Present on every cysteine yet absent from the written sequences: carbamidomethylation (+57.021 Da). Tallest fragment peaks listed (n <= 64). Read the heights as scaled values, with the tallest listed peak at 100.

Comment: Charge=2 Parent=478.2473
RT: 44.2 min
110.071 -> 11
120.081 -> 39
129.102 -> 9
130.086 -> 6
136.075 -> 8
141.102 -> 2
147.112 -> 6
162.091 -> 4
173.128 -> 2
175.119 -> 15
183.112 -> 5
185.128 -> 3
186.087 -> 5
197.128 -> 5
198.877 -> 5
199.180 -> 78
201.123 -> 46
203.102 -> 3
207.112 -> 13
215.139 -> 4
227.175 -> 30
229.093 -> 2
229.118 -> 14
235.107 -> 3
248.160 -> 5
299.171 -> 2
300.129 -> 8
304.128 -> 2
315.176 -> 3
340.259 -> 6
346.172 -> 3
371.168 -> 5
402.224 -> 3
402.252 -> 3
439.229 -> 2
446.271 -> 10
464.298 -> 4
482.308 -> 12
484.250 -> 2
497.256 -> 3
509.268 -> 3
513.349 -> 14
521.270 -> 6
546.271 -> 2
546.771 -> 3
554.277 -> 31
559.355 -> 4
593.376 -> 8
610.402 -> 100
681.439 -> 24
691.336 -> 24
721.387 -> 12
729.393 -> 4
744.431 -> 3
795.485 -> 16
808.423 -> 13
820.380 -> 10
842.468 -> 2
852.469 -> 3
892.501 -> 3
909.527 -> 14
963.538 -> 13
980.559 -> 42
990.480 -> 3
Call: FSSISWTK (prob. 90%)
Molecular formula: C45H66N10O13
Mass error: -1.1 ppm
Protein match: Prolyl endopeptidase (W8GKU3)
Organism: Schistosoma mansoni
Observed mass: 954.480 Da
Stretches of unproven order: S3-I4, S5-W6
Interpreted peaks:
110.071 -> 11 ?
120.081 -> 39 imm F
129.102 -> 9 y1-18
130.086 -> 6 y1-17
136.075 -> 8 ?
141.102 -> 2 ?
147.112 -> 6 y1
162.091 -> 4 ?
173.128 -> 2 ?
175.119 -> 15 ?
183.112 -> 5 ?
185.128 -> 3 ?
186.087 -> 5 ?
197.128 -> 5 ?
198.877 -> 5 ?
199.180 -> 78 ?
201.123 -> 46 ?
203.102 -> 3 ?
207.112 -> 13 a2
215.139 -> 4 ?
227.175 -> 30 ?
229.093 -> 2 ?
229.118 -> 14 ?
235.107 -> 3 b2
248.160 -> 5 y2
299.171 -> 2 ?
300.129 -> 8 ?
304.128 -> 2 b3-18
315.176 -> 3 ?
340.259 -> 6 ?
346.172 -> 3 ?
371.168 -> 5 ?
402.224 -> 3 ?
402.252 -> 3 ?
439.229 -> 2 ?
446.271 -> 10 ?
464.298 -> 4 ?
482.308 -> 12 ?
484.250 -> 2 ?
497.256 -> 3 ?
509.268 -> 3 ?
513.349 -> 14 ?
521.270 -> 6 y4
546.271 -> 2 ?
546.771 -> 3 ?
554.277 -> 31 ?
559.355 -> 4 ?
593.376 -> 8 ?
610.402 -> 100 ?
681.439 -> 24 ?
691.336 -> 24 ?
721.387 -> 12 y6
729.393 -> 4 ?
744.431 -> 3 ?
795.485 -> 16 ?
808.423 -> 13 y7
820.380 -> 10 ?
842.468 -> 2 ?
852.469 -> 3 ?
892.501 -> 3 ?
909.527 -> 14 ?
963.538 -> 13 ?
980.559 -> 42 ?
990.480 -> 3 ?
Apparently also in the isolation window: LIIIANNAPPLRK (3+, m/z 478.30): b2 227.175, b3 340.259, y4 513.349, y5 610.402, y6 681.439, y7 795.485, y8 909.527, y9 980.559

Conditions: Source species: Schistosoma mansoni. The sample: material: esophageal fragment of adult worm; time: adult, 45 days after mouse infection. The peptides result from digestion with trypsin. Instrument | Q Exactive HF.